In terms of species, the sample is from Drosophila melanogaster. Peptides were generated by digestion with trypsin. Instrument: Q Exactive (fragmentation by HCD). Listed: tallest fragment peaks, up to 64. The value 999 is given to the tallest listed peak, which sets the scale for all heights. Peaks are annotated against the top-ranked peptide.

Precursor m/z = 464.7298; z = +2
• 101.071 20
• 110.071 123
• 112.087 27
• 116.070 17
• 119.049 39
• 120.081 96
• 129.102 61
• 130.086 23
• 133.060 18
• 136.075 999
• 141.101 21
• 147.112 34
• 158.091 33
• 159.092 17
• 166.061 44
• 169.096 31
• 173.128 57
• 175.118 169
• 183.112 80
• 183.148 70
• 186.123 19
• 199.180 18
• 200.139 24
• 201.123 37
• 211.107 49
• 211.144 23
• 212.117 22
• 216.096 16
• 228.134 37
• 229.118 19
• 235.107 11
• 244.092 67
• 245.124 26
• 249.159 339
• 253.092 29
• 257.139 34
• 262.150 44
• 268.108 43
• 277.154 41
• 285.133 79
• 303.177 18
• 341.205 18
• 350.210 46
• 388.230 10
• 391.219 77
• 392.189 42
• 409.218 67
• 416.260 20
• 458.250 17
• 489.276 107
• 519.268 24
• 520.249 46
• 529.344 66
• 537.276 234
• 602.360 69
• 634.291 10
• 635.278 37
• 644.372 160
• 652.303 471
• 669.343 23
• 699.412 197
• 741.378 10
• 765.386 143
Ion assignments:
immonium Q	101.07
immonium R-NH3	112.09
immonium F	120.08
immonium Y	136.08
y_1-NH3	158.09
y_1	175.12
internal-LD-CO	201.12
internal-DQ-CO	216.10
internal-LD	229.12
internal-FS	235.11
internal-DQ	244.09
y_2-NH3	245.12
a_2	249.16
y_2	262.15
b_2	277.15
y_3	409.22
y_4-H2O	519.27
y_4	537.28
y_5-H2O	634.29
y_5-NH3	635.28
y_5	652.30
y_6	765.39
Proposed sequence: YLDQFSR (confidence 99%)
Chemical formula: C42H61N11O13
Precursor error: +0.0 ppm
Intensity explained: 60%
Cleavages seen: 6 of 6
Species: Drosophila melanogaster